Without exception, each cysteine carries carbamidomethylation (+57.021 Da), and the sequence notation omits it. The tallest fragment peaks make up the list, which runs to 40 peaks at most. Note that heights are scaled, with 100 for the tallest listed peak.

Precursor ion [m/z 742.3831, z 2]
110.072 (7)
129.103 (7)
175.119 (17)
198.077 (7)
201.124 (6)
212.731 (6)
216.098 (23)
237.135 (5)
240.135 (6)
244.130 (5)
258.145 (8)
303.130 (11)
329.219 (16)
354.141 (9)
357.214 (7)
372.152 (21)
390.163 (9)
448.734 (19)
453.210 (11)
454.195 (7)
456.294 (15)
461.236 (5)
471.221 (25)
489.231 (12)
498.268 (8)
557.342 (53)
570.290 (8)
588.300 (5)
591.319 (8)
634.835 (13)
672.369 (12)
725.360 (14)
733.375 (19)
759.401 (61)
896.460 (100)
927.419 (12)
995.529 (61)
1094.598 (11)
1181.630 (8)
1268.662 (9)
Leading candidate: TNSSVVHSDTPAIR (very high, 99%)
Formula: C61H102N20O23; Precursor mass error: +6.0 ppm; Intensity explained: 86%; Bonds covered: 10 of 13; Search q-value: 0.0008; Residues whose order the peaks leave open: T1-N2, P11-I13
Labelled peaks: 896.460 (y8) | 995.529 (y9) | 759.401 (y7) | 557.342 (y5) | 471.221 (b5-H2O) | 216.098 (b2) | 372.152 (b4-H2O) | 448.734 (y8++) | 733.375 (precursor-H2O++) | 175.119 (y1) | 456.294 (y4) | 725.360 (b7) | 634.835 (y12++) | 672.369 (y6) | 927.419 (b9) | 489.231 (b5) | 303.130 (b3) | 1094.598 (y10) | 390.163 (b4) | 1268.662 (y12) | 591.319 (y11++) | 570.290 (b6-H2O) | 498.268 (y9++) | 1181.630 (y11) | 110.072 (H immonium) | 461.236 (a5) | 588.300 (b6) | 237.135 (VH internal)

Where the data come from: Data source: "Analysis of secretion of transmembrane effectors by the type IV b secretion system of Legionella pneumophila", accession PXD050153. The sample analysed here came from Legionella pneumophila. Proteolytic enzyme: trypsin. The measurements used Q Exactive as the mass spectrometer and HCD for fragmentation.